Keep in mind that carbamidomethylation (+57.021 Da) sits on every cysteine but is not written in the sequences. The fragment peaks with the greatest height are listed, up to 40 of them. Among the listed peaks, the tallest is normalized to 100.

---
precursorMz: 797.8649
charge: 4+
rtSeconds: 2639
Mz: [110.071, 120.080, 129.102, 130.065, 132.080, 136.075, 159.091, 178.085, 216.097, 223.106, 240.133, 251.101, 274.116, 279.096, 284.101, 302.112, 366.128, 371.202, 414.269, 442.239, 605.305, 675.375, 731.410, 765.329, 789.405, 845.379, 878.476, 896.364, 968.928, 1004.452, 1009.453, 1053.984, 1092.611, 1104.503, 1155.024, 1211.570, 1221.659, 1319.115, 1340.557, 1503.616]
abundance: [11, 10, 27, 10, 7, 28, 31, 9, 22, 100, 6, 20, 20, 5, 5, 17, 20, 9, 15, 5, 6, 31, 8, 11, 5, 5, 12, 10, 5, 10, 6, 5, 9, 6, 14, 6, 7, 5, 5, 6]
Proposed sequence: SYDWSQITTVATFGKYDSELMCYAHSK
ID confidence: 0.99
Other candidates: none found
Theoretical neutral mass: 3187.4267 Da; Matched intensity: 77%; Protein's organism: Homo sapiens; Precursor neutral mass: 3187.430 Da
Peak identities:
371.202 y3
442.239 y4
605.305 y5
765.329 y6
896.364 y7
1009.453 y8
1340.557 y11
1503.616 y12
968.928 y16²⁺
1004.452 y17²⁺
1053.984 y18²⁺
1104.503 y19²⁺
1155.024 y20²⁺
1211.570 y21²⁺
1319.115 y23²⁺
251.101 b2
366.128 b3
129.102 y1-H2O
223.106 a2
216.097 int SQ
274.116 int WS
279.096 int YD
302.112 int DW
110.071 imm. H
120.080 imm. F
136.075 imm. Y
159.091 imm. W

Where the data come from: The sample was sourced from Homo sapiens. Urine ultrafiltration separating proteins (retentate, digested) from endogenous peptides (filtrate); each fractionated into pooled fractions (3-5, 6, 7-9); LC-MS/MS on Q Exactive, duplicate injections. Recorded for this sample: material: urine; clinical group: healthy; extract: protein fraction (ultrafiltration retentate, digested); fraction: fraction 7-9; method: LC-MS/MS, Q Exactive. Acquired with HCD fragmentation.